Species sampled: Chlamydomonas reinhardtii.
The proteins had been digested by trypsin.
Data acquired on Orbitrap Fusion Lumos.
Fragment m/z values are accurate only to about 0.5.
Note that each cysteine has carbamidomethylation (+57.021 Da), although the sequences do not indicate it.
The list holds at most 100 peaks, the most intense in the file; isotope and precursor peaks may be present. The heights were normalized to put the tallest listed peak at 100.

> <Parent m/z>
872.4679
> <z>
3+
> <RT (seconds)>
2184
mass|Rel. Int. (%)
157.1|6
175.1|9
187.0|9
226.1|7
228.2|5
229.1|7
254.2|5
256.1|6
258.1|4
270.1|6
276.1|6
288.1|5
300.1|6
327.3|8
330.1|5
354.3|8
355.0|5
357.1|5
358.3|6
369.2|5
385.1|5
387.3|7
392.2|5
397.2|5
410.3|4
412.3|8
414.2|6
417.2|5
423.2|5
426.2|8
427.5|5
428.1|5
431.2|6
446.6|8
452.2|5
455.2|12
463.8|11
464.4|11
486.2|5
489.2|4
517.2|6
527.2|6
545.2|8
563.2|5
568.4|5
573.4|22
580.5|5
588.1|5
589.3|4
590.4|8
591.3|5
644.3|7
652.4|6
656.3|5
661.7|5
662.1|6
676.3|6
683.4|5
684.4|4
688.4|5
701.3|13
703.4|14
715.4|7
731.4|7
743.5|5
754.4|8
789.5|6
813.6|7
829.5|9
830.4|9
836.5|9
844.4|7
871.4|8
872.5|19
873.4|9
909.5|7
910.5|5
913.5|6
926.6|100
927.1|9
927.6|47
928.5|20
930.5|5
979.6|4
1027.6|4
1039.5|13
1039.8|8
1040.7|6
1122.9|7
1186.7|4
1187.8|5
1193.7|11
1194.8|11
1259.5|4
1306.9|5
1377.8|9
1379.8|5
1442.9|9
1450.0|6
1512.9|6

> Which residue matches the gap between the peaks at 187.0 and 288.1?
The difference is 101.1, which corresponds to threonine (T), residue mass 101.0.

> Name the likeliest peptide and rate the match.
ADTSGMVEAIKAALAM(ox)LPQQSVVLR
How sure: almost certain

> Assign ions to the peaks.
y(1)-H2O 157.1
y(1) 175.1
b(2) 187.0
b(3) 288.1
b(4)-H2O 357.1
y(3) 387.3
b(5)-H2O 414.2
y(8)++ 463.8
b(6) 563.2
y(5) 573.4
b(7)-H2O 644.3
y(6)-H2O 683.4
y(6) 701.3
b(15)++ 715.4
y(7) 829.5
b(17)-H2O++ 836.5
y(8) 926.6
y(9) 1039.5
y(10) 1186.7
y(14) 1512.9

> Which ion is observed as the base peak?
The peak at m/z 926.6 is assigned to y(8), which represents the last 8 residues (PQQSVVLR), charge 1+.

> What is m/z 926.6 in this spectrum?
m/z 926.6 is y(8): the last 8 residues (PQQSVVLR), charge 1+.

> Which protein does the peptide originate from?
Translation initiation factor IF-2, chloroplastic (CHLRE_07g341850v5, A0A2K3DKN2), residues 754 to 778.

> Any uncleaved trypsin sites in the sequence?
Yes: after K11 (1 in all).